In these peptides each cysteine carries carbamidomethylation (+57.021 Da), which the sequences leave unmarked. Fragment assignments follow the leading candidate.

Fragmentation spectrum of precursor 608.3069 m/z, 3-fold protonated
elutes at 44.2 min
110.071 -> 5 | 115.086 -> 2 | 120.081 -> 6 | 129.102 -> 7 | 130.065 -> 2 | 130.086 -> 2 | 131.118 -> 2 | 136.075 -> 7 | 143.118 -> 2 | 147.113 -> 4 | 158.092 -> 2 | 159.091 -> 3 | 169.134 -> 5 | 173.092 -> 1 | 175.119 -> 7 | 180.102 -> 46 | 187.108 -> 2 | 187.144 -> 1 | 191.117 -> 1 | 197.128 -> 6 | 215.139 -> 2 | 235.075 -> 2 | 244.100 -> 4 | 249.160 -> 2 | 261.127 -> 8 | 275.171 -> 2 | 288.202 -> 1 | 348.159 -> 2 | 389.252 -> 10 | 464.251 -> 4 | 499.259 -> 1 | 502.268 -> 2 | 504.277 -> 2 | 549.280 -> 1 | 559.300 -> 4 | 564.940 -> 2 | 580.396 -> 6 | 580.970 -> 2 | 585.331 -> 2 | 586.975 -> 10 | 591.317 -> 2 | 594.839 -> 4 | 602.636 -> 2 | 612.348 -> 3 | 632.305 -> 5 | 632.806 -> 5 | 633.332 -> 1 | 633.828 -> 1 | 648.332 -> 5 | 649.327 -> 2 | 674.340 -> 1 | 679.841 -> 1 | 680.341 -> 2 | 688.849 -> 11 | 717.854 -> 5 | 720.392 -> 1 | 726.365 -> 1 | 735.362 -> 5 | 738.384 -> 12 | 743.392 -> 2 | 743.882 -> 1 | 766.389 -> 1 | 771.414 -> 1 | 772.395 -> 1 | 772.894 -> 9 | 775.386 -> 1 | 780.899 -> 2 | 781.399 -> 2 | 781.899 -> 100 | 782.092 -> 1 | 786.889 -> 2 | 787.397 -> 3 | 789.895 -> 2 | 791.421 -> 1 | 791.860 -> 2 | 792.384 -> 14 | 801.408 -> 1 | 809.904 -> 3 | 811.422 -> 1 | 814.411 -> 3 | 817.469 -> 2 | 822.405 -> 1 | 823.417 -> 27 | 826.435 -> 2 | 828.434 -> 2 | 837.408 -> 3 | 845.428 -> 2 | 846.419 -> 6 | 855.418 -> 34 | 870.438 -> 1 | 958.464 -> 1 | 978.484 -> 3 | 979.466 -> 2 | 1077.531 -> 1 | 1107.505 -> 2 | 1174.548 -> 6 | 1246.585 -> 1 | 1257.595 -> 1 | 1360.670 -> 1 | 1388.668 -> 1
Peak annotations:
y1	175.12
y2	288.20
y3	389.25
y4	504.28
y6	648.33
y7	735.36
y8	792.38
y10	1107.51
y11++	632.31
y12++	688.85
y13++	738.38
y14++	781.90
y15++	855.42
b2	261.13
b3	348.16
y1-NH3	158.09
y11-NH3	1246.59
y12-H2O++	679.84
y12-NH3++	680.34
y14-H2O++	772.89
y15-CH4SO++	823.42
y15-H2O++	846.42
b2-CH4SO	197.13
b7-NH3	828.43
p-CH4SO+++	586.98
p-NH3+++	602.64
int SV	187.11
int TL-CO	187.14
int TL	215.14
int M[+15.9949]S	235.08
imm(W)	159.09
y11++ 13C	632.81
Sequence: IM[+15.9949]SVIREWGSGSDTLR
Posterior probability: 99%
Runners-up: n/a
Molecular formula: C77H127N23O26S; Monoisotopic mass: 1821.9043 Da; Share of listed intensity explained: 59%; Bonds covered: 13 of 15; Order not shown by the fragments: E7-W8, G11-S12
Probable co-eluting peptide: AGRVDLVDESGYVPGYK, 3+, precursor 608.97. Ions: y1 147.11, y4 464.25, b5 499.26, b6 612.35, y8 870.44

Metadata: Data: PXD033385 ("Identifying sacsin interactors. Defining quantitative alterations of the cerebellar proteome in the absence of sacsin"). The study's record names Homo sapiens and Mus musculus. Sample details: strain: C57BL/6; material: cerebellum; genotype: wild type; extract: whole tissue lysate (8 M urea); method: Orbitrap Exploris 480. Proteins were proteolysed with trypsin. Fragmented using HCD.